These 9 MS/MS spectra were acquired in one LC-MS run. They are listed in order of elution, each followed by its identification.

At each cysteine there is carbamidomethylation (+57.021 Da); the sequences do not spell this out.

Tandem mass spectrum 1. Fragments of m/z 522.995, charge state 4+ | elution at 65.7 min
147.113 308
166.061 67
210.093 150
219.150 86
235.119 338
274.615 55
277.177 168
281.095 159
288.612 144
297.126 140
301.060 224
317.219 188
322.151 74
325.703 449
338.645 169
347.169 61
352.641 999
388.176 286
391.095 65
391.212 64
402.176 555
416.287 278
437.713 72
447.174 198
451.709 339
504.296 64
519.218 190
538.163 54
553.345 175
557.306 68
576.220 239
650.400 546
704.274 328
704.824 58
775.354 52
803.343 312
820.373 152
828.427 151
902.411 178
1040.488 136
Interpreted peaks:
147.113 y(1) +K
317.219 y(3) +GL
416.287 y(4) +V
553.345 y(5) +H
277.177 y(5)²⁺
650.400 y(6) +P
325.703 y(6)²⁺
1040.488 y(9) +CN[Deamidated]D
447.174 b(4)
576.220 b(5) +E
288.612 b(5)²⁺
704.274 b(6) +Q
352.641 b(6)²⁺
803.343 b(7) +V
402.176 b(7)²⁺
902.411 b(8) +V
451.709 b(8)²⁺
235.119 internal-PH
391.212 internal-PHVG
504.296 internal-PHVGL
538.163 internal-FCN[Deamidated]D
Candidate: HGDHEQVVFCN[Deamidated]DPHVGLK 0.95
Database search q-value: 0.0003 | Order not fixed by the main ion series: H1-H4, C10-D12, G16-L17

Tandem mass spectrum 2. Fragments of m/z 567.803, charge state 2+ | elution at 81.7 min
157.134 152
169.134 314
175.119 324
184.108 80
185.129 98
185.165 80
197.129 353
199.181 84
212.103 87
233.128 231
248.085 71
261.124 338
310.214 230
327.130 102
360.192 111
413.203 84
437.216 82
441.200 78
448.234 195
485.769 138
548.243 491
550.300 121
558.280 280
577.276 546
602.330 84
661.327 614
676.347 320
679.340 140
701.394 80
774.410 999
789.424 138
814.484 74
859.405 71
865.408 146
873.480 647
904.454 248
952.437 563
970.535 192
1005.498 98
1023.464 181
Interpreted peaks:
175.119 y(1) +R
548.243 y(5)
661.327 y(6) +L
774.410 y(7) +L
873.480 y(8) +V
970.535 y(9) +P
485.769 y(9)²⁺
261.124 b(2) +YP
360.192 b(3) +V
233.128 a(2)
169.134 internal-PV-CO
197.129 internal-PV
310.214 internal-PVL
Candidate: YPVLLSNGDR picked at isotope +1 0.99
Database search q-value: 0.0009 | Order not fixed by the main ion series: S6-D9

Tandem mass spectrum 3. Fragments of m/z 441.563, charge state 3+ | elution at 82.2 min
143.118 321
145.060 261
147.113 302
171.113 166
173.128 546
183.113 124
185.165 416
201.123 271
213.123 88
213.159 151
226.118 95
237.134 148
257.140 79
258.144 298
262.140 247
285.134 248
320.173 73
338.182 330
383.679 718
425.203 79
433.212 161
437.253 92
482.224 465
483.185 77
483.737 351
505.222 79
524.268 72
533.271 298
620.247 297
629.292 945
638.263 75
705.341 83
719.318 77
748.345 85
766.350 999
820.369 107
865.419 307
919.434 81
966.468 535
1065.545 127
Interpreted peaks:
147.113 y(1) +K
262.140 y(2) +D
425.203 y(3) +Y
482.224 y(4) +G
629.292 y(5) +F
766.350 y(6) +H
383.679 y(6)²⁺
865.419 y(7) +V
433.212 y(7)²⁺
966.468 y(8) +T
483.737 y(8)²⁺
533.271 y(9)²⁺ +V
145.060 b(2) +SG
258.144 b(3) +L
748.345 y(6)-H2O
524.268 y(9)-H2O²⁺
143.118 internal-GL-CO
171.113 internal-GL
173.128 internal-VT-CO
183.113 internal-VT-H2O
185.165 internal-LV-CO
201.123 internal-VT
213.159 internal-LV
237.134 internal-VH
257.140 internal-HF-CO
285.134 internal-HF
320.173 internal-TVH-H2O
338.182 internal-TVH
437.253 internal-VTVH
483.185 internal-FGYD
505.222 internal-HFGY
Candidate: SGLVTVHFGYDK 0.99
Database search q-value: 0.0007 | Order not fixed by the main ion series: S1-G2

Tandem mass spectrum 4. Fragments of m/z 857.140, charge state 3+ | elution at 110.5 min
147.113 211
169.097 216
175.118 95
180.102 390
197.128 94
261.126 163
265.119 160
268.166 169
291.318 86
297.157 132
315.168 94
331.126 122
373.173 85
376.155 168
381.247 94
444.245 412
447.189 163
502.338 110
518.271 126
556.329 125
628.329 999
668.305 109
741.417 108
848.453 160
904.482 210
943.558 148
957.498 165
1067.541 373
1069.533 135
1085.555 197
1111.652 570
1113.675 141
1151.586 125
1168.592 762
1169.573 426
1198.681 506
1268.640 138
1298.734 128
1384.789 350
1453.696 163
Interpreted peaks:
147.113 y(1) +K
502.338 y(5)
943.558 y(9)
1111.652 y(11) +PA
556.329 y(11)²⁺
1198.681 y(12) +S
1384.789 y(14) +SV
169.097 b(2) +AP
268.166 b(3) +V
381.247 b(4) +I
957.498 b(9)
1085.555 b(10) +Q
1067.541 b(10)-H2O
297.157 internal-NTV-H2O
315.168 internal-NTV
331.126 internal-DNT
Candidate: APVIFDNTVQVSVSPANEVVVKGAK picked at isotope +1 0.90
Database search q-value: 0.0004 | Order not fixed by the main ion series: A1-P2, F5-V9, S12-V13, P15-A16, N17-V20, V21-A24

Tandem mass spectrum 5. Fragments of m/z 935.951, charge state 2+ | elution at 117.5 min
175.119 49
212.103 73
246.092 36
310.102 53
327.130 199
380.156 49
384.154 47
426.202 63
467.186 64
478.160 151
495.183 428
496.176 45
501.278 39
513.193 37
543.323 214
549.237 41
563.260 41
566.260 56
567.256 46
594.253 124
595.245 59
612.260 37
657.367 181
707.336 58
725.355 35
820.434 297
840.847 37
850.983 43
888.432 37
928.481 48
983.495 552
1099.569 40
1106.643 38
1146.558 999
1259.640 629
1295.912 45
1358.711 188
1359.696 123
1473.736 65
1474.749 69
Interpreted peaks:
175.119 y(1) +R
543.323 y(5)
657.367 y(6) +N
820.434 y(7) +Y
983.495 y(8) +Y
1146.558 y(9) +Y
1259.640 y(10) +I
1358.711 y(11) +V
1473.736 y(12) +D
513.193 b(5)
612.260 b(6) +V
380.156 b(4)-H2O
495.183 b(5)-H2O
594.253 b(6)-H2O
707.336 b(7)-H2O
212.103 internal-PN
327.130 internal-PND
384.154 internal-GPND
1474.749 y(12)+i
Candidate: EGPNDVIYYYNPSIAR 0.99
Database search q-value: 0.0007 | Order not fixed by the main ion series: E1-N4, P12-A15

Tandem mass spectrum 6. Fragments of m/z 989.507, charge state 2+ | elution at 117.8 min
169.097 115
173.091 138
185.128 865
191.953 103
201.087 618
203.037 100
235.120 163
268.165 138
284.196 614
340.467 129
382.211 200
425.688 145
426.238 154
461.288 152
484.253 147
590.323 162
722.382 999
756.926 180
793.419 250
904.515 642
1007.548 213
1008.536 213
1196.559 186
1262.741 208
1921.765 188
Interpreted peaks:
722.382 y(6)
793.419 y(7) +A
1007.548 y(9) +TL
185.128 b(2) +IA
284.196 b(3) +V
169.097 internal-AP
235.120 internal-PH
461.288 internal-PHLL
Candidate: IAVAGGQENMTLAPHLLEN 0.90
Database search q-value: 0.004 | Order not fixed by the main ion series: I1-A2, A4-M10, T11-L12, P14-N19

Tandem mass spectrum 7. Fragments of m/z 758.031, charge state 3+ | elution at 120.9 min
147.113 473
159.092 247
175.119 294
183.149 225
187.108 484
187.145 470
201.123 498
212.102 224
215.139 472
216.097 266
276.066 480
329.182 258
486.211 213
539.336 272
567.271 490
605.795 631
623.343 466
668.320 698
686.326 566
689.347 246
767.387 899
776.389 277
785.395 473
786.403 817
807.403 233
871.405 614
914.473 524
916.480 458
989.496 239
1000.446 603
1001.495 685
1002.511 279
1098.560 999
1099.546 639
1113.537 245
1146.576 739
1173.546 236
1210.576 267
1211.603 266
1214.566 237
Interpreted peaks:
147.113 y(1) +K
623.343 y(5)
786.403 y(6) +Y
914.473 y(7) +Q
1001.495 y(8) +S
1098.560 y(9) +P
486.211 b(4)
686.326 b(6) +VT
785.395 b(7) +V
1173.546 b(10) +LCD
567.271 b(5)-H2O
668.320 b(6)-H2O
767.387 b(7)-H2O
187.108 internal-SV
201.123 internal-VT
216.097 internal-SQ
276.066 internal-CD
Candidate: NFHSVTVLCDPSQYSEFLK picked at isotope +1 0.99
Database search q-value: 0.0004 | Order not fixed by the main ion series: N1-S4, V5-T6, L8-D10, S15-L18

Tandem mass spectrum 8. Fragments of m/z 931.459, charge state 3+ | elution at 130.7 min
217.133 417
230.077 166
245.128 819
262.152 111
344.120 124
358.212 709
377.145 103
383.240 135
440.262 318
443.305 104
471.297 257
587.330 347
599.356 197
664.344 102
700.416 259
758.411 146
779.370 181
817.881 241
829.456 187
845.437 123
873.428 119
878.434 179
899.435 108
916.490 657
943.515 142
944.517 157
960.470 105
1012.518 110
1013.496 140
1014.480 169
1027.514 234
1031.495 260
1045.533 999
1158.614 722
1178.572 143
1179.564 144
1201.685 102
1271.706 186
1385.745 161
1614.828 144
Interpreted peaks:
383.240 y(3) +HVK
440.262 y(4) +G
587.330 y(5) +F
700.416 y(6) +L
829.456 y(7) +E
916.490 y(8) +S
1045.533 y(9) +E
1158.614 y(10) +L
1271.706 y(11) +L
1385.745 y(12) +N
1614.828 y(14) +ND
245.128 b(2) +PF
358.212 b(3) +I
471.297 b(4) +I
599.356 b(5) +Q
873.428 b(7) +NC
960.470 b(8) +S
1031.495 b(9) +A
1178.572 b(10) +F
1027.514 y(9)-H2O
1013.496 b(9)-H2O
1014.480 b(9)-NH3
217.133 a(2)
443.305 a(4)
845.437 a(7)
230.077 internal-ND
344.120 internal-NDN
377.145 internal-FND
Candidate: PFIIQNCSAFNDNLLESELFGHVK 0.99
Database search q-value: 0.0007 | Order not fixed by the main ion series: P1-F2, N6-C7, N11-D12, H22-K24

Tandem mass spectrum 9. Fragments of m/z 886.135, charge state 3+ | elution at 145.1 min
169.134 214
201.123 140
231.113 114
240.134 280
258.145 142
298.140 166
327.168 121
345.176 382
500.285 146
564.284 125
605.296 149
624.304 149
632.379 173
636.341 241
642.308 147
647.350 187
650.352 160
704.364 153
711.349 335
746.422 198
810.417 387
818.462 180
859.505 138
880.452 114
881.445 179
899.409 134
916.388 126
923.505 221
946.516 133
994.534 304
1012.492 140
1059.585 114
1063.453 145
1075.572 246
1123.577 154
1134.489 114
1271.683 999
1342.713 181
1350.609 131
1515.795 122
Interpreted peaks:
632.379 y(5)
818.462 y(6) +W
946.516 y(7) +Q
1075.572 y(8) +E
1271.683 y(10) +PV
636.341 y(10)²⁺
1342.713 y(11) +A
923.505 y(16)²⁺
258.145 b(3) +GSI
345.176 b(4) +S
642.308 b(7) +PEA
881.445 b(10) +PAA
994.534 b(11) +L
240.134 b(3)-H2O
327.168 b(4)-H2O
624.304 b(7)-H2O
1123.577 b(12)-H2O
201.123 internal-SI
298.140 internal-PEA
500.285 internal-PAALF
Candidate: GSISPEAPAALFTAAPVEQWMQLLK picked at isotope +1 0.99
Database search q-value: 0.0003 | Order not fixed by the main ion series: G1-I3, P5-A7, P8-A9, F12-A14, P16-V17, M21-K25

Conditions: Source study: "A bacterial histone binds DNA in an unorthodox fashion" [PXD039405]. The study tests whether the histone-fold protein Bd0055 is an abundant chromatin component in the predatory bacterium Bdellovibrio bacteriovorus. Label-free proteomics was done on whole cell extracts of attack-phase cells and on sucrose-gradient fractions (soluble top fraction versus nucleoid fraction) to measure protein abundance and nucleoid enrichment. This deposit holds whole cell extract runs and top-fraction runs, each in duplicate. Digestion enzyme: trypsin. Fragmentation: HCD.